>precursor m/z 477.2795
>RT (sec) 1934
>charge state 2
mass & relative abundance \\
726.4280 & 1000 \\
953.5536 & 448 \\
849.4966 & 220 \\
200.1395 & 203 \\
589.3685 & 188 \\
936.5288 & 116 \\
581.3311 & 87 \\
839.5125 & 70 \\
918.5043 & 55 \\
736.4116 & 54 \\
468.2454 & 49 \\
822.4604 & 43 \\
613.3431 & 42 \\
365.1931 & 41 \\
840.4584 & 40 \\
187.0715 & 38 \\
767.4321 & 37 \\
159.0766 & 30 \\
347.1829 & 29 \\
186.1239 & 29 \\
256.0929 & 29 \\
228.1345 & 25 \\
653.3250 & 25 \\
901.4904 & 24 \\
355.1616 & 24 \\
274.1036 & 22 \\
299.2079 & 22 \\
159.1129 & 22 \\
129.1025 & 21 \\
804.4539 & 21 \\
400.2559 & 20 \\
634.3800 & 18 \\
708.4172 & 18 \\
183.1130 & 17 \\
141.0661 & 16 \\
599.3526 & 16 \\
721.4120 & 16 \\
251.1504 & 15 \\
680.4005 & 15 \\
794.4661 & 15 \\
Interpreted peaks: 589.3685 -> y_5, 726.4280 -> y_6 +H, 839.5125 -> y_7 +I, 228.1345 -> b_2 +NI, 365.1931 -> b_3 +H, 634.3800 -> b_5 +LR, 721.4120 -> b_6 +S, 822.4604 -> b_7 +T, 708.4172 -> y_6-H2O, 347.1829 -> b_3-H2O, 804.4539 -> b_7-H2O, 200.1395 -> a_2, 794.4661 -> a_7, 953.5536 -> precursor, 251.1504 -> int IH
Candidate: NIHLRSTL [high, 99%]
Modifications: none
Molecular formula: C41H72N14O12
Monoisotopic mass: 952.5454 Da
Species: Homo sapiens
Observed mass: 952.544 Da
Residues whose order the peaks leave open: L4-R5
Another precursor seems to contribute: GESVIGKTY, 2+, precursor 477.25. Ions: 187.0715 -> b_2, 274.1036 -> b_3, 468.2454 -> y_4, 581.3311 -> y_5, 680.4005 -> y_6, 767.4321 -> y_7

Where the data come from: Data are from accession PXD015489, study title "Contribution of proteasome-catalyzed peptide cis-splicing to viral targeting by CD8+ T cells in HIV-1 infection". Species sampled: Homo sapiens. No enzymatic digestion preceded the measurement of these peptides. Measurements were performed with Orbitrap Fusion Lumos as the instrument.